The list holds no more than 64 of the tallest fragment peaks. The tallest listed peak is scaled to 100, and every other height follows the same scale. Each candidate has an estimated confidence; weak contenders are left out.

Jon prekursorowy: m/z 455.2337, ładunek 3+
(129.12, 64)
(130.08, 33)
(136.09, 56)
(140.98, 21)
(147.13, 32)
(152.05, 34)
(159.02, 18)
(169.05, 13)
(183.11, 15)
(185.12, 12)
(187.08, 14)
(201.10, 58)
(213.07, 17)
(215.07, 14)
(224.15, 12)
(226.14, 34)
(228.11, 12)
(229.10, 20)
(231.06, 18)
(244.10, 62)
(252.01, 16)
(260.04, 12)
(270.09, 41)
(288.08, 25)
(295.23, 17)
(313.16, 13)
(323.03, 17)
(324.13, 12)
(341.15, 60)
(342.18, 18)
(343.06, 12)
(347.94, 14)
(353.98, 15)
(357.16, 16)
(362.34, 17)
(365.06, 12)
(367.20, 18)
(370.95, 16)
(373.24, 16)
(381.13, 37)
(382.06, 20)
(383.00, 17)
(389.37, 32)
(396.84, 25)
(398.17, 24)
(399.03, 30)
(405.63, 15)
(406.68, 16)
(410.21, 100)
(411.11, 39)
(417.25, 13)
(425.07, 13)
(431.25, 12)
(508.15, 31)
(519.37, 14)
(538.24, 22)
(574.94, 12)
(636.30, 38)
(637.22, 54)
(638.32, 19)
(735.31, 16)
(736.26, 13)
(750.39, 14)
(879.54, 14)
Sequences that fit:
* VEGTEIVKPS[Phospho]PK (prob. 0.98)
PTMs: phosphorylation on S10
Theoretical neutral mass: 1362.6796 Da
Mass error: -0.2 ppm
From protein: E3 ubiquitin-protein ligase RBBP6 (Rbbp6, P97868)
Observed mass: 1362.679 Da
Residues whose order the peaks leave open: V1-E2, G3-I6
Ions assigned: y_1-H2O at 129.12, y_1 at 147.13, a_2 at 201.10, y_2-H2O at 226.14, b_2 at 229.10, y_2 at 244.10, y_3-H3PO4 at 313.16, y_4-H3PO4 at 410.21, y_3 at 411.11, y_4 at 508.15, y_10-H3PO4(2+) at 519.37, y_5-H3PO4 at 538.24, y_5 at 636.30, y_6 at 735.31, y_8-H3PO4 at 879.54

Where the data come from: The specimen is from Mus musculus. Conditions of this sample: material: endothelial cells; extract: phosphopeptide enrichment, TiO2. These spectra were measured on Orbitrap Fusion Lumos. Fragment m/z values are accurate only to about 0.5.